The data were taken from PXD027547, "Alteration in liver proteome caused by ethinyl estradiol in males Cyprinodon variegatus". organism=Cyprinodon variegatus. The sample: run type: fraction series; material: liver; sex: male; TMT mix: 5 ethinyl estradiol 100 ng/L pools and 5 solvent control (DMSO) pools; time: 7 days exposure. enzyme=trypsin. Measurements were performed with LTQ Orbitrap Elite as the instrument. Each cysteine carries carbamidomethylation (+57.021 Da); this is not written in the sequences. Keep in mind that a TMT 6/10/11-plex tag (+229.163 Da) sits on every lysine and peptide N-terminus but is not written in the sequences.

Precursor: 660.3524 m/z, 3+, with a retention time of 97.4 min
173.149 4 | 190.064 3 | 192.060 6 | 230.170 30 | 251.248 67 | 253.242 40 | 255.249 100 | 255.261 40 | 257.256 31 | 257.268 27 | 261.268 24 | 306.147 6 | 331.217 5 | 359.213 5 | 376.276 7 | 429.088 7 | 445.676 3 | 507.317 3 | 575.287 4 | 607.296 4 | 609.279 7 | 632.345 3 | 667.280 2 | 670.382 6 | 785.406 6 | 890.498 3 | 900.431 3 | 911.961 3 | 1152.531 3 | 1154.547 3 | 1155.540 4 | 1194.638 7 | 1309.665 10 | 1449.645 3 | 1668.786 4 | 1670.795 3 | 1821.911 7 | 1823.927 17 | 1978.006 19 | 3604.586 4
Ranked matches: {"ESEKFDDYMK": "very likely"}
PTMs: only the fixed ones | Chemical formula: C80[13C]12H142N15[15N]3O27S | Monoisotopic mass: 1978.0326 Da | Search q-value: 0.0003 | From protein: Cellular retinoic acid-binding protein 1 (A0A3Q2CK43) | Position in protein: 58-67 | Protein's organism: Cyprinodon variegatus | Measured neutral mass: 1978.035 Da
Peak labels:
173.149 4 (?) | 190.064 3 (?) | 192.060 6 (?) | 230.170 30 (whole tag) | 251.248 67 (?) | 253.242 40 (?) | 255.249 100 (?) | 255.261 40 (?) | 257.256 31 (?) | 257.268 27 (?) | 261.268 24 (?) | 306.147 6 (?) | 331.217 5 (a(1)) | 359.213 5 (b(1)) | 376.276 7 (y(1)) | 429.088 7 (?) | 445.676 3 (?) | 507.317 3 (y(2)) | 575.287 4 (b(3)) | 607.296 4 (?) | 609.279 7 (?) | 632.345 3 (?) | 667.280 2 (?) | 670.382 6 (y(3)) | 785.406 6 (y(4)) | 890.498 3 (?) | 900.431 3 (y(5)) | 911.961 3 (?) | 1152.531 3 (?) | 1154.547 3 (?) | 1155.540 4 (?) | 1194.638 7 (b(6)) | 1309.665 10 (b(7)) | 1449.645 3 (?) | 1668.786 4 (?) | 1670.795 3 (?) | 1821.911 7 (?) | 1823.927 17 (?) | 1978.006 19 (?) | 3604.586 4 (?)